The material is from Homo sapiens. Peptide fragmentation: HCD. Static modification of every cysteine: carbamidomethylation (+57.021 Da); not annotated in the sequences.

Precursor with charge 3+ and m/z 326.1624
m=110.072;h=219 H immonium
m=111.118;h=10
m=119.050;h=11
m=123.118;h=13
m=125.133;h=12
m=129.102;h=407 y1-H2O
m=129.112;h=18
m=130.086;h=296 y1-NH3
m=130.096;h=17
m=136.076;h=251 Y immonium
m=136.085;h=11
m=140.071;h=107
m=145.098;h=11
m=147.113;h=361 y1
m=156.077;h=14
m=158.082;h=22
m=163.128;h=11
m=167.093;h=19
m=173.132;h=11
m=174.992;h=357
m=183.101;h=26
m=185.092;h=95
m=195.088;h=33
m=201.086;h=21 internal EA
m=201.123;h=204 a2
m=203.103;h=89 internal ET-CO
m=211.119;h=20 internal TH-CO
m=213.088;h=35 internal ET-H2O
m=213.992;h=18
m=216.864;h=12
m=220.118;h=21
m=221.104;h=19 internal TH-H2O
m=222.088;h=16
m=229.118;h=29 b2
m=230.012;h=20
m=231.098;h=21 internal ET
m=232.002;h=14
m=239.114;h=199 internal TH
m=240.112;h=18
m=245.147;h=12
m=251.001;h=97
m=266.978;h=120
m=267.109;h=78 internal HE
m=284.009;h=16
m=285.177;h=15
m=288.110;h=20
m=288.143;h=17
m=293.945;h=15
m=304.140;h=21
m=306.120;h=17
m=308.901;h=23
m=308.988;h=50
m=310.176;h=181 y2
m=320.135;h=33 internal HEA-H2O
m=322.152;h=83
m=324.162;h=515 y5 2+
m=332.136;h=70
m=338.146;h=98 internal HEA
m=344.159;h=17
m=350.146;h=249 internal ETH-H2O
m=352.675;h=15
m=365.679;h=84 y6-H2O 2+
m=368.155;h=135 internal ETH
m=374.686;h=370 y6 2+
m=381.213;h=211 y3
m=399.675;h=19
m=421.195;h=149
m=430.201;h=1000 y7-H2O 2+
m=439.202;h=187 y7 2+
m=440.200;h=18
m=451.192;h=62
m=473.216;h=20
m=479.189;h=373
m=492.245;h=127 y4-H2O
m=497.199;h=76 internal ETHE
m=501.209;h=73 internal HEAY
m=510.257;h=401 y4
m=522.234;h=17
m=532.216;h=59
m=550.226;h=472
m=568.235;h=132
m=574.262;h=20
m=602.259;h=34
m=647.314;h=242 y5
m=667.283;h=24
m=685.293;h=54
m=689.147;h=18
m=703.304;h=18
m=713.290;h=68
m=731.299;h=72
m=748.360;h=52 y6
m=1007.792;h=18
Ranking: {"VETHEAYK": "99%"}
Calculated monoisotopic mass: 975.4662 Da | Explained intensity: 66% | Protein match: Ribosyldihydronicotinamide dehydrogenase [quinone] (NQO2, P16083) | Residues: 70-77 | Organism: Homo sapiens | Neutral mass: 975.465 Da | Residues the ladder does not order: none